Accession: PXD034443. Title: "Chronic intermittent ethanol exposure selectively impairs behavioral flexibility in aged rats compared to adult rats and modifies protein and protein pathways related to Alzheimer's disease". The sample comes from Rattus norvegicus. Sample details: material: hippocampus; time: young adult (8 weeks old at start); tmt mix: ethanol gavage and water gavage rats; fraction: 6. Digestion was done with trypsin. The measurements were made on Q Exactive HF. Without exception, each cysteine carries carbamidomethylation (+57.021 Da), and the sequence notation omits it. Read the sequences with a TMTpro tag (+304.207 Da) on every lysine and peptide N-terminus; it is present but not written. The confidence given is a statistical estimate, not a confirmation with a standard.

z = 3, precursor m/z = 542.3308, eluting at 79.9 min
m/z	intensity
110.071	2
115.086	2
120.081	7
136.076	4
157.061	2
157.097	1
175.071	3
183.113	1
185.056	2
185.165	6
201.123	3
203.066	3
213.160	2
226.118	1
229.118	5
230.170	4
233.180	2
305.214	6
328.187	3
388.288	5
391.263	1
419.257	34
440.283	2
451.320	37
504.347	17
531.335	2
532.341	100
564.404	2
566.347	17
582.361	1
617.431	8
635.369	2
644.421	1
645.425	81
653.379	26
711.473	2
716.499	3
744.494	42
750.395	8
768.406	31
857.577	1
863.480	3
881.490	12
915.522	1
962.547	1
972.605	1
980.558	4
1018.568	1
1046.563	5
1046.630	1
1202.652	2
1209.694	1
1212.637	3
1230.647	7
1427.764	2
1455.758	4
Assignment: NIIVLDSDK (99%)
Formula: C60[13C]14H127N13[15N]4O22
Monoisotopic mass: 1623.9693 Da
Mass error: +0.8 ppm
Backbone bonds with an ion: 8 of 8
Precursor neutral mass: 1623.971 Da
Matched peaks: internal DS-CO = 175.07; internal DS-H2O = 185.06; internal IV-CO = 185.17; internal LD-CO = 201.12; internal DS = 203.07; internal IV = 213.16; internal LD = 229.12; whole tag = 305.21; internal VLD = 328.19; a1 = 391.26; b1 = 419.26; y1 = 451.32; a2 = 504.35; b2 = 532.34; y2 = 566.35; a3 = 617.43; y3-H2O = 635.37; b3 = 645.43; y3 = 653.38; a4 = 716.50; b4 = 744.49; y4-H2O = 750.40; y4 = 768.41; b5 = 857.58; y5-H2O = 863.48; y5 = 881.49; y6-H2O = 962.55; b6 = 972.61; y6 = 980.56